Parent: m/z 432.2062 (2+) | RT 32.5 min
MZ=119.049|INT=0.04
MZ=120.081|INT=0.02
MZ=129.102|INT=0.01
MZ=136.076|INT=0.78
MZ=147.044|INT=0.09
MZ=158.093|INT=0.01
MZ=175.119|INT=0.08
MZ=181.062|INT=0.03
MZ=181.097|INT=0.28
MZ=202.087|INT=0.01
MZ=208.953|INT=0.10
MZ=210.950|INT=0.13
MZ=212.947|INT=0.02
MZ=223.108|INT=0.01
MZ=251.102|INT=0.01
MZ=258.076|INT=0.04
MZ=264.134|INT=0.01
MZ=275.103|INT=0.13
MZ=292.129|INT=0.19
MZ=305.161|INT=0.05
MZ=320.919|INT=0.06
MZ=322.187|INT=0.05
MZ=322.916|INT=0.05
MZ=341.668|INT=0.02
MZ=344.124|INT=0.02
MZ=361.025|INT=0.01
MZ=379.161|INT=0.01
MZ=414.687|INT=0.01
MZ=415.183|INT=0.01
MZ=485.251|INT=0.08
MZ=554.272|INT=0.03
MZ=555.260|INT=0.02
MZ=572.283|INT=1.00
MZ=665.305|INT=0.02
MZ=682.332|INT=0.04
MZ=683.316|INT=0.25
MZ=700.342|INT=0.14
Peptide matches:
1. YQSYFR 99%
Modified residues: none; Formula: C41H54N10O11
Fragment matches: 120.081: imm F, 136.076: imm Y, 158.093: y1-17, 175.119: y1, 223.108: internal SY-28, 251.102: internal SY, 264.134: a2, 275.103: b2-17, 292.129: b2, 305.161: y2-17, 322.187: y2, 341.668: y5-18^2, 379.161: b3, 485.251: y3, 554.272: y4-18, 555.260: y4-17, 572.283: y4, 682.332: y5-18, 683.316: y5-17, 700.342: y5

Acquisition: This one is from Homo sapiens. Fragmented using HCD.